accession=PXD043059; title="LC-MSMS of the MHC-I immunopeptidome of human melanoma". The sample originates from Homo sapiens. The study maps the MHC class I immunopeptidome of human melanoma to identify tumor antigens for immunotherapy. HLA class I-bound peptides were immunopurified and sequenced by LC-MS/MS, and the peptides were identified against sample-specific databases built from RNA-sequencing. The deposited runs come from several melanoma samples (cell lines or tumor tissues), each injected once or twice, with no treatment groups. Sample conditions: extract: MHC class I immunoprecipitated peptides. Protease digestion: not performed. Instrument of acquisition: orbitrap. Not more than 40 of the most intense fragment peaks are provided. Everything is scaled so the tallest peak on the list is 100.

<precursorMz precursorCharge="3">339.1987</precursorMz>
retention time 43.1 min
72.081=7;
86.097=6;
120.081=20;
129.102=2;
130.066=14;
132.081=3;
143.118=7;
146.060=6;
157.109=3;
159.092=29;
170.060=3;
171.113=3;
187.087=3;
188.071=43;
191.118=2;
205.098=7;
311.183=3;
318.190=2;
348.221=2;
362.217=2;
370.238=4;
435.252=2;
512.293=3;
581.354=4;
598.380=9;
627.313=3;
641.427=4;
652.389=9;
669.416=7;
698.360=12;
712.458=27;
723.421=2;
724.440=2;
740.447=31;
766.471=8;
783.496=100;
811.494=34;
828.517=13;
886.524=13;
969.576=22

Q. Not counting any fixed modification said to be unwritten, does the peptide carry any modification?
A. None to report.

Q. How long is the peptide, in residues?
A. A total of 9 residues.

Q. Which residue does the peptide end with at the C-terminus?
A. Residue: tryptophan (W).

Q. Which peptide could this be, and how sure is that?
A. RTALRAAAW
Confidence: 0.99

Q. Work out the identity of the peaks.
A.
ion	m/z
imm. L/I	86.10
imm. W	159.09
y1-18	187.09
y1	205.10
b3-18	311.18
b7-17^2	362.22
b5-17	581.35
b5	598.38
a6	641.43
b6-17	652.39
b6	669.42
a7	712.46
b7-17	723.42
b7	740.45
a8	783.50
b8	811.49

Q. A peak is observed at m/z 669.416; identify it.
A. Identity of m/z 669.416: b6 - the first 6 residues (RTALRA), charge 1+.

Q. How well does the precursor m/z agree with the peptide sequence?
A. Referenced to the computed m/z of 339.1980, the error is +1.9 ppm.